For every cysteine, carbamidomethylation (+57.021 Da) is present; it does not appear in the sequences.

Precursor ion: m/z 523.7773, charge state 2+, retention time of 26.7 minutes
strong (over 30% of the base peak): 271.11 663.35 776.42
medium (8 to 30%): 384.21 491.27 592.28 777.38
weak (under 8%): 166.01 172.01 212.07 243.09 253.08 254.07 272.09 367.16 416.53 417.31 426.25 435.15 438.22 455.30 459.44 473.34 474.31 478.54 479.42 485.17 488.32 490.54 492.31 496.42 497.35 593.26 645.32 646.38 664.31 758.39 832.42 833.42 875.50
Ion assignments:
491.27	y_4
592.28	y_5
663.35	y_6
776.42	y_7
875.50	y_8
172.01	b_2
271.11	b_3
384.21	b_4
455.30	b_5
645.32	y_6-18
758.39	y_7-18
253.08	b_3-18
254.07	b_3-17
367.16	b_4-17
243.09	a_3
492.31	y_4 isotope
593.26	y_5 isotope
664.31	y_6 isotope
777.38	y_7 isotope
Hits:
1. NGVLATDQTK [99%]
PTMs: none | Calculated monoisotopic mass: 1045.5404 Da | Precursor mass error: -0.3 ppm | Bond coverage: 5 of 9 | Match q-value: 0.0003 | Protein's organism: Mesomycoplasma hyopneumoniae | Precursor neutral mass: 1045.540 Da | Stretches of unproven order: N1-G2, D7-K10

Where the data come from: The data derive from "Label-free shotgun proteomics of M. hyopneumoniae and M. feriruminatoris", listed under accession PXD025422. Species listed for the study: Mesomycoplasma hyopneumoniae 232 and Mycoplasma feriruminatoris. Conditions of this sample: strain: 232; material: cells; medium: Hayflick medium without glucose with 0.5% sodium pyruvate; time: 48 h growth. Proteins were digested with trypsin. Instrument: LTQ Orbitrap Velos (fragmentation by CID). MS2 resolution: low (0.5 m/z tolerance).